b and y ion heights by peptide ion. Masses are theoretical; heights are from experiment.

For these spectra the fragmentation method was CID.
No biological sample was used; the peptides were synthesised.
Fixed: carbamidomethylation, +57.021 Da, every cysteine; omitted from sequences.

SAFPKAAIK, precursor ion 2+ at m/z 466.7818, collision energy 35
147.1128  0.05 [y1]
159.0764  0.05 [b2]
260.1969  0.02 [y2]
265.6867  0.01 [y5^2]
306.1448  0.09 [b3]
314.2130  0.06 [y6^2]
331.2340  0.02 [y3]
387.7473  1.00 [y7^2]
402.2711  0.03 [y4]
403.1976  0.01 [b4]
423.2658  0.07 [y8^2]
530.3661  0.04 [y5]
627.4188  0.89 [y6]
673.3668  0.05 [b7]
774.4872  0.15 [y7]
786.4509  0.11 [b8]

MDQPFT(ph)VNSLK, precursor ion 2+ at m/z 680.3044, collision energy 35
247.0747  0.07 [b2]
260.1969  0.24 [y2]
280.6738  0.08 [y5^2]
347.2289  0.11 [y3]
371.1808  0.03 [y6^2]
375.1333  0.29 [b3]
444.7150  0.08 [y7^2]
461.2718  0.37 [y4]
472.1860  0.05 [b4]
493.2414  0.09 [y8^2]
557.2706  0.17 [y9^2]
560.3402  0.15 [y5]
614.7841  0.08 [y10^2]
619.2545  0.08 [b5]
741.3542  0.15 [y6]
800.2685  0.03 [b6]
888.4227  0.14 [y7]
899.3369  0.07 [b7]
985.4754  1.00 [y8]
1013.3798  0.03 [b8]
1100.4119  0.04 [b9]
1113.5341  0.02 [y9]
1213.4958  0.03 [b10]
1228.5609  0.02 [y10]

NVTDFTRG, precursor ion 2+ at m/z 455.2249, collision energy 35
214.1186  0.33 [b2]
315.1663  0.04 [b3]
333.1881  0.03 [y3]
398.2034  0.02 [y7^2]
417.7089  0.10 [b7^2]
430.1932  0.03 [b4]
480.2565  0.05 [y4]
577.2617  0.01 [b5]
595.2834  0.11 [y5]
678.3093  0.02 [b6]
696.3311  1.00 [y6]

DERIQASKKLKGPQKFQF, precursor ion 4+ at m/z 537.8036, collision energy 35
166.0863  0.04 [y1]
245.0768  0.01 [b2]
294.1448  0.01 [y2]
397.7134  0.01 [y6^2]
401.1779  0.02 [b3]
407.5765  0.01 [y10^3]
426.2242  0.01 [y7^2]
433.2578  0.04 [b11^3]
441.2133  0.02 [y3]
450.2748  0.02 [y11^3]
452.2649  0.02 [b12^3]
464.7460  0.02 [b8^2]
479.2855  0.05 [y12^3]
490.2716  0.02 [y8^2]
502.9646  0.04 [y13^3]
514.2620  0.04 [b4]
527.3020  0.14 [b14^3]
528.7935  0.07 [b9^2]
546.8137  0.02 [y9^2]
569.3082  0.03 [y4]
570.0003  0.04 [b15^3]
583.3455  0.02 [y15^3]
585.3355  0.02 [b10^2]
610.8611  0.08 [y10^2]
619.0231  0.07 [b16^3]
635.3792  0.03 [y16^3]
642.3206  0.03 [b5]
649.3830  0.05 [b11^2]
661.7094  1.00 [b17^3]
674.9086  0.02 [y11^2]
678.3933  0.02 [y17^3]
713.3577  0.03 [b6]
718.4246  0.03 [y12^2]
753.9432  0.01 [y13^2]
800.3897  0.02 [b7]
851.4410  0.02 [y7]
854.4968  0.02 [b15^2]
928.4847  0.02 [b8]

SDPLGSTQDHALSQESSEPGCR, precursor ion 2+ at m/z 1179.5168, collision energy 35
489.2238  0.11 [y4]
792.3305  0.05 [y7]
901.3898  0.02 [b9]
921.3730  0.03 [y8]
944.9081  0.02 [y17^2]
973.4189  0.05 [y18^2]
983.9349  0.01 [b19^2]
1038.4487  0.02 [b10]
1049.4316  0.03 [y9]
1078.4873  1.00 [y20^2]
1109.4858  0.04 [b11]
1136.4636  0.10 [y10]
1222.5698  0.05 [b12]
1249.5477  0.07 [y11]
1320.5848  0.06 [y12]
1457.6438  0.06 [y13]
1566.7030  0.03 [b15]
1572.6707  0.02 [y14]
1869.8097  0.07 [b18]

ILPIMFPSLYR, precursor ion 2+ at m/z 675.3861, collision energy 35
562.3021  1.00 [y9^2]
568.3527  0.04 [b5]
635.3511  0.05 [y5]
715.4211  0.04 [b6]
782.4196  0.06 [y6]
913.4600  0.04 [y7]
1123.5969  0.06 [y9]

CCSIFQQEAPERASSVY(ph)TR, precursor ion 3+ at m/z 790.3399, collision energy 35
276.1666  0.02 [y2]
321.0686  0.14 [b2]
408.1006  0.13 [b3]
510.2371  0.07 [y8^2]
519.1963  0.06 [y3]
521.1847  0.06 [b4]
574.7584  0.05 [y9^2]
618.2647  0.02 [y4]
623.2848  1.00 [y10^2]
658.8033  0.35 [y11^2]
668.2531  0.04 [b5]
705.2968  0.08 [y5]
723.3246  0.10 [y12^2]
753.8268  0.10 [b12^2]
796.3116  0.01 [b6]
832.8614  0.03 [b14^2]
851.3832  0.02 [y14^2]
863.3658  0.04 [y7]
876.3774  0.06 [b15^2]
924.3702  0.02 [b7]
924.9174  0.86 [y15^2]
925.9116  0.96 [b16^2]
981.4595  0.34 [y16^2]
1019.4670  0.02 [y8]
1024.9755  0.62 [y17^2]
1053.4128  0.04 [b8]
1104.9908  0.04 [y18^2]
1124.4500  0.08 [b9]
1245.5624  0.02 [y10]
1316.5995  0.01 [y11]

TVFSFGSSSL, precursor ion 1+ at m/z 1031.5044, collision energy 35
348.1918  0.03 [b3]
393.1980  0.02 [y4]
435.2238  0.04 [b4]
450.2195  0.06 [y5]
582.2922  0.12 [b5]
597.2878  0.41 [y6]
639.3137  0.17 [b6]
684.3199  0.49 [y7]
726.3457  0.26 [b7]
813.3777  0.52 [b8]
831.3883  1.00 [y8]
900.4098  0.97 [b9]
930.4567  0.02 [y9]